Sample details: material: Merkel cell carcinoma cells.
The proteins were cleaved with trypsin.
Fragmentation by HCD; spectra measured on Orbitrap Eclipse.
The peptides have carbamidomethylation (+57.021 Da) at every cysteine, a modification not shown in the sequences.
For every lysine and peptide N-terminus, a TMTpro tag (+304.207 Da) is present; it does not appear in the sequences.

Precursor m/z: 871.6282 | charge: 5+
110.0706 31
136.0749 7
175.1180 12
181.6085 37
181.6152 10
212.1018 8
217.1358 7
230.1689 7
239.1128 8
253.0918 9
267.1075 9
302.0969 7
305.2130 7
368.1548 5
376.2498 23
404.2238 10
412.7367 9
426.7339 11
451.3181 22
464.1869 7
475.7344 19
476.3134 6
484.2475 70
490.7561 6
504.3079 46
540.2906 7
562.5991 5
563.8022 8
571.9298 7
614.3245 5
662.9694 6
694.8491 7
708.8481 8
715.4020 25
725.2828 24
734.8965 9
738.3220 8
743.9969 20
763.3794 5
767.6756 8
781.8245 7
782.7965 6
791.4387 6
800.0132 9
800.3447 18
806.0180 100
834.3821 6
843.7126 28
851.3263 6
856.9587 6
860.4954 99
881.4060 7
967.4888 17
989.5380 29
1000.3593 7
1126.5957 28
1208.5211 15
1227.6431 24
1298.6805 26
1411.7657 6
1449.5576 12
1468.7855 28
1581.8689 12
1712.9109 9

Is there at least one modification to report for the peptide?
No, nothing to report.

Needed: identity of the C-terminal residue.
Arginine (R).

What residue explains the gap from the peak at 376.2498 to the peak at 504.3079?
With a residue mass of 128.0586, glutamine (Q) matches the gap of 128.0581.

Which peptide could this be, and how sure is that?
AQPNHDPNTHHCLCGADADLIMLGLATHEPNFTIIR (confident, 99%)

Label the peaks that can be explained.
806.0180 b(19)+++, 860.4954 y(7), 484.2475 b(6)++, 504.3079 b(2), 110.0706 imm H, 989.5380 y(8), 1126.5957 y(9), 1468.7855 y(13), 843.7126 b(20)+++, 1298.6805 y(11), 715.4020 b(4), 1227.6431 y(10), 376.2498 b(1), 743.9969 b(17)+++, 475.7344 b(6)-NH3++, 967.4888 b(6), 1208.5211 b(19)++, 175.1180 y(1), 1581.8689 y(14), 426.7339 b(5)++, 734.8965 y(13)++, 253.0918 HD internal, 1712.9109 y(15), 267.1075 HE internal, 563.8022 y(9)++, 212.1018 PN internal, 239.1128 TH internal, 708.8481 b(10)++, 767.6756 b(18)+++, 305.2130 tag ion, 571.9298 b(12)+++, 464.1869 PNHD internal, 302.0969 DAD internal, 881.4060 b(21)+++, 662.9694 b(14)+++, 1411.7657 y(12), 856.9587 y(15)++, 791.4387 y(14)++, 476.3134 a(2), 368.1548 THE internal, 614.3245 y(10)++

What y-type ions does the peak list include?
y1, y7, y8, y9, y10, y11, y12, y13, y14 and y15.

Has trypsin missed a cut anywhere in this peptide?
Missed sites: 0.